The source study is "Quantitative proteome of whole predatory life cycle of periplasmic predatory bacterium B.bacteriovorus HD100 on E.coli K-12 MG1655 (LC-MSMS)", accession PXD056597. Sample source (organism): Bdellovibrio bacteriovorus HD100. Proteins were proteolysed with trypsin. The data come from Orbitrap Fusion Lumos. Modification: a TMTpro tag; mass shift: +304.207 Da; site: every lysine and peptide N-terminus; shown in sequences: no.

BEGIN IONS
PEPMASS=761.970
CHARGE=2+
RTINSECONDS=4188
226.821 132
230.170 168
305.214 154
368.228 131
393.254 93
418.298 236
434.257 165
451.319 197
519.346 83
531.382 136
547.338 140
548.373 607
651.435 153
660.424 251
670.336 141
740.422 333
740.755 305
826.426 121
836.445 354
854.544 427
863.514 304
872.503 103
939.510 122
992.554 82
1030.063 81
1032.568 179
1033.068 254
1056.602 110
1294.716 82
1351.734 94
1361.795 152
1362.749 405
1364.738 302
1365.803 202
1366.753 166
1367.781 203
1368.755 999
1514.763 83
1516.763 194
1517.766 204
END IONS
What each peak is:
mz,ion
305.214,whole tag
418.298,b1
451.319,y1
531.382,b2
651.435,y3
660.424,b3
863.514,y5
872.503,b5
992.554,y6
Likeliest peptide: LIEPDSLK
Probability: 0.90
Competing matches: IIEPDSLK 0.05
Leucine and isoleucine cannot be told apart here.
Modified residues: only the fixed ones | Elemental formula: C57[13C]14H121N11[15N]4O20 | Calculated mass: 1521.9263 Da | Bond coverage: 5 of 7 | Neutral mass: 1521.925 Da | Order not fixed by the main ion series: P4-D5, S6-L7
Looks chimeric with: YSDVGLVTPLR, charge 2, m/z 762.44; its peaks: b3 670.336, b5 826.426, y8 854.544, b6 939.510, y10 1056.602